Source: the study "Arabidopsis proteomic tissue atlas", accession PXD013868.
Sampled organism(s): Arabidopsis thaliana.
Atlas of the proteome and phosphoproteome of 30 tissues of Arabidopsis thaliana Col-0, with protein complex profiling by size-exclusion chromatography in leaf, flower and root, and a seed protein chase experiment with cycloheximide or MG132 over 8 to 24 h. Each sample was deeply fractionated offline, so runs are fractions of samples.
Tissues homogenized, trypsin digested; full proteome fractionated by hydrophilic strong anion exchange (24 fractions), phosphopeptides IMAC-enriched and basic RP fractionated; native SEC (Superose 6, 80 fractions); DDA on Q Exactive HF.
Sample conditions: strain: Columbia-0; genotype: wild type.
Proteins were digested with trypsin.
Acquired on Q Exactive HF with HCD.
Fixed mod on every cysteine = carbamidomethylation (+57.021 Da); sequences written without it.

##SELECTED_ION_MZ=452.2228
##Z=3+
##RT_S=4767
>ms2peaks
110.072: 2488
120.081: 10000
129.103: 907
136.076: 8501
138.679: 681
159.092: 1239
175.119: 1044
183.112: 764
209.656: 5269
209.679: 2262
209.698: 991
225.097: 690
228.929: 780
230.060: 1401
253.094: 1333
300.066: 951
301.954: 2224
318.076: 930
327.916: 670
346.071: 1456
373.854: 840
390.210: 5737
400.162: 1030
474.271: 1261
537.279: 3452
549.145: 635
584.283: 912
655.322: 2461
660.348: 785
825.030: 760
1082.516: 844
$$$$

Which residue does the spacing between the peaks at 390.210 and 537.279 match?
A gap of 147.069 fits phenylalanine (F), residue mass 147.068.

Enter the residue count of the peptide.
The peptide is 12 residues long.

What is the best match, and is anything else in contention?
DHFLAAYFGGTR - confident, 99%

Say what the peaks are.
H immonium at 110.072, F immonium at 120.081, Y immonium at 136.076, y1 at 175.119, a2 at 225.097, b2 at 253.094, y4 at 390.210, b3 at 400.162, y5 at 537.279, b5 at 584.283, b6 at 655.322

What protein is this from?
Sialidase domain-containing protein (Q9FHH3), residues 41 to 52 (other genes whose proteins hold it: 5).

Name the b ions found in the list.
b2, b3, b5 and b6.

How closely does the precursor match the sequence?
The mass error is 0.0 ppm, as the calculated m/z is 452.2228.

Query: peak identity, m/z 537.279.
The m/z 537.279 peak is y5, meaning the last 5 residues (FGGTR), charge 1+.